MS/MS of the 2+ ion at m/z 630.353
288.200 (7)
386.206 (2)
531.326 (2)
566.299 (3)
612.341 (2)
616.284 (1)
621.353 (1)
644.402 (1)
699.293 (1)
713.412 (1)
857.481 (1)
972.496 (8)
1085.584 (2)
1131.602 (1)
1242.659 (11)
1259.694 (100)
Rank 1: KGEATEIKDLR
Match probability: 99%
Monoisotopic mass: 1258.6881 Da; Cleavages seen: 7 of 10; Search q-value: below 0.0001; Protein: UDP-N-acetylmuramate--L-alanine ligase (murC, Q57C79); Protein's organism: Brucella abortus; Observed mass: 1258.691 Da
Assigned peaks: 288.200 = y2 +LR, 531.326 = y4 +KD, 644.402 = y5 +I, 1131.602 = y10, 566.299 = y10(2+), 386.206 = b4, 616.284 = b6 +TE, 857.481 = b8 +IK, 972.496 = b9 +D, 1085.584 = b10 +L, 621.353 = precursor-18(2+), 1259.694 = precursor

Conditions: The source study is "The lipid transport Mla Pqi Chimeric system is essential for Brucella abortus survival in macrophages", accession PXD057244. Material from Brucella abortus was analysed. Conditions of this sample: material: cell lysate; extract: Strep-tag affinity pull-down of MpcA (MagStrep XT beads). Proteins were subjected to digestion with trypsin. Recorded on timsTOF Pro.